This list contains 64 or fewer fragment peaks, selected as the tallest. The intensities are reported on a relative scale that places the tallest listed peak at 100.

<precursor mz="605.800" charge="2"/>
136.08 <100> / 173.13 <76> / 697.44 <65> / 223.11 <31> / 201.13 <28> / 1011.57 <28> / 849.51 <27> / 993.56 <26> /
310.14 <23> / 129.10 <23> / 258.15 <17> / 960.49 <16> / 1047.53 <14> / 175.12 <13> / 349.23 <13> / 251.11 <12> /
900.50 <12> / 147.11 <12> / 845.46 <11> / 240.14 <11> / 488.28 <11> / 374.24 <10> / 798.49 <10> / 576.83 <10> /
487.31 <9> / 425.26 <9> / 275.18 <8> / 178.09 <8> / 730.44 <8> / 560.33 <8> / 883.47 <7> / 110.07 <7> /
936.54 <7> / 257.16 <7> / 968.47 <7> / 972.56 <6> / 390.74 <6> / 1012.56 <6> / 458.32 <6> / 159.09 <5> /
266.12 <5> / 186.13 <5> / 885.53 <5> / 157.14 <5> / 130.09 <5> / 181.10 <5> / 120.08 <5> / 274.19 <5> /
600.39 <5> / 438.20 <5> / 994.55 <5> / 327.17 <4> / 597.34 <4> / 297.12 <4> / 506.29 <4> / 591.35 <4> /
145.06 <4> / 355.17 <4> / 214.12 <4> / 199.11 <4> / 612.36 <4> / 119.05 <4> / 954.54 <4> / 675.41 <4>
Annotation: {"immonium Y": 136.08, "a2+": 223.11, "y1-H2O+": 129.10, "y2-NH3+": 258.15, "y8+": 960.49, "y9+": 1047.53, "b2+": 251.11, "y1+": 147.11, "y7+": 845.46, "y3+": 374.24, "y2+": 275.18, "y6+": 730.44, "y4+": 560.33, "y2-H2O+": 257.16, "immonium W": 159.09, "y1-NH3+": 130.09}
Top hit: YSDN(deam)GLWVQK (prob. 0.99)
Molecular formula: C55H79N13O18 | Monoisotopic mass: 1209.5666 Da | Intensity explained: 35% | Observed mass: 1209.585 Da | Order not fixed by the main ion series: G5-L6

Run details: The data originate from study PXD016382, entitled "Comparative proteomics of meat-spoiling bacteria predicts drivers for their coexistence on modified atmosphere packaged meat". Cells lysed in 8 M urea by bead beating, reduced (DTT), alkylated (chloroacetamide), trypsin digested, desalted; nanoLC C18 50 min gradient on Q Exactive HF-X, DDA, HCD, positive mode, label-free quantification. Conditions of this sample: material: bacterial cells; medium: meat simulation medium; time: exponential growth phase. Digestion enzyme: trypsin. Instrument = Q Exactive HF-X; fragmentation = HCD.